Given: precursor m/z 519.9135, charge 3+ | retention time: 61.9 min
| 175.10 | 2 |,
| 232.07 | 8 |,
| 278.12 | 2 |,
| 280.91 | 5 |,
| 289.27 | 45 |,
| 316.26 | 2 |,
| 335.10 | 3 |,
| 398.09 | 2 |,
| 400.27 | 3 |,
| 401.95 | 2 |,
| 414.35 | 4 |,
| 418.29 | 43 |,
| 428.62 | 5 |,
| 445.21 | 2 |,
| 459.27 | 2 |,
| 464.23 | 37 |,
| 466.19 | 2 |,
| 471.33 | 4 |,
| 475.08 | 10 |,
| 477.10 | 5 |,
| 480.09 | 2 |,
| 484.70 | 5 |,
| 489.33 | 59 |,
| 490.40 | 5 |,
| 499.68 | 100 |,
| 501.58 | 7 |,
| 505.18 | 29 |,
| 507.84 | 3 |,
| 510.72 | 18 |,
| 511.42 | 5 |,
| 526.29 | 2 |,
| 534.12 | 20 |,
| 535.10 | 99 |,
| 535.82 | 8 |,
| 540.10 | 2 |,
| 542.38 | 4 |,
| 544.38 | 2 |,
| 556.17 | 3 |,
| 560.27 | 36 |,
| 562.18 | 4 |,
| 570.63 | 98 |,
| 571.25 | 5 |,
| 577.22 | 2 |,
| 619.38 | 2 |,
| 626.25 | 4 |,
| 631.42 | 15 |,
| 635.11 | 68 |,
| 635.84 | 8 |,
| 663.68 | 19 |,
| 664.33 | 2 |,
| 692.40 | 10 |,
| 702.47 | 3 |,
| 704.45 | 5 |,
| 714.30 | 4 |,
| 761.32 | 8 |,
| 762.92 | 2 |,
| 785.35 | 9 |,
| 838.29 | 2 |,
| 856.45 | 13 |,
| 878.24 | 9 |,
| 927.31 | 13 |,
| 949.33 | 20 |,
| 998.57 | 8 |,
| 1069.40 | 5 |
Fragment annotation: 232.07 is y2, 280.91 is y6 2+, 289.27 is y3, 316.26 is y7 2+, 400.27 is y4-H2O, 418.29 is y4, 464.23 is b12 2+, 471.33 is y5-H2O, 489.33 is y5, 490.40 is y5 isotope, 499.68 is b13 2+, 535.10 is b14 2+, 542.38 is y6-H2O, 560.27 is y6, 570.63 is b15 2+, 631.42 is y7, 635.11 is b16 2+, 663.68 is b17 2+, 692.40 is b18 2+, 714.30 is b9, 785.35 is b10, 856.45 is b11, 998.57 is b13
Call: GPGGESSAAAAAAAAEGGR [very high]
Elemental formula: C61H100N22O26
Calculated mass: 1556.7179 Da
Cleavages seen: 10 of 18
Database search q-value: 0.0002
Protein: Major ampullate spidroin 3B variant 1 (MaSp3B1, A0A8X6WL15)
Observed mass: 1556.719 Da
Residues the ladder does not order: G1-A9

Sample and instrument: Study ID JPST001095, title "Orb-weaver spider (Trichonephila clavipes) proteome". The sample was sourced from Trichonephila clavipes. Recorded for this sample: material: dragline silk. The sample was digested using trypsin. Data acquired on LTQ Orbitrap. Low-resolution MS/MS; allow 0.5 m/z on fragment masses.